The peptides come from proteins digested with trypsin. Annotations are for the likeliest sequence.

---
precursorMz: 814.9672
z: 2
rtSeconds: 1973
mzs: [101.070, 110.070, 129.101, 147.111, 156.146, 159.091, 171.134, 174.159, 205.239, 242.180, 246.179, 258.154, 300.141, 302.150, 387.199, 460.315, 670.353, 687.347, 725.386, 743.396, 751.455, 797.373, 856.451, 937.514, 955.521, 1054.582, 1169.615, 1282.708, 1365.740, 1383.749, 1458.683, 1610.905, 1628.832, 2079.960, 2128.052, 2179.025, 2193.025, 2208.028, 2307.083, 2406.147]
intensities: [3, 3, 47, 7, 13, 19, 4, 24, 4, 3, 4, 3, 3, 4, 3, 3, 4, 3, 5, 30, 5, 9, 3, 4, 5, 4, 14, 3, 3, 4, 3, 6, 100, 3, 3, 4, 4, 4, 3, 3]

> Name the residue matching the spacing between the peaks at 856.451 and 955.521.
The residue mass of valine (V) is 99.068, which matches the gap of 99.070.

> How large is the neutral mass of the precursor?
1627.920 Da, the result of (m/z minus 1.00728) times 2.

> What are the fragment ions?
* 129.101 = y1-H2O
* 147.111 = y1
* 246.179 = y2
* 460.315 = y4
* 670.353 = b6
* 856.451 = b8
* 937.514 = b9-H2O
* 955.521 = b9
* 1054.582 = b10
* 1169.615 = b11
* 1282.708 = b12
* 1365.740 = b13-H2O
* 1383.749 = b13

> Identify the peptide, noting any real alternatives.
RVPTTDVSVVDLTVK
Reliability: 0.99
Alternatives: none

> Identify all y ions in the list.
y1, y2 and y4.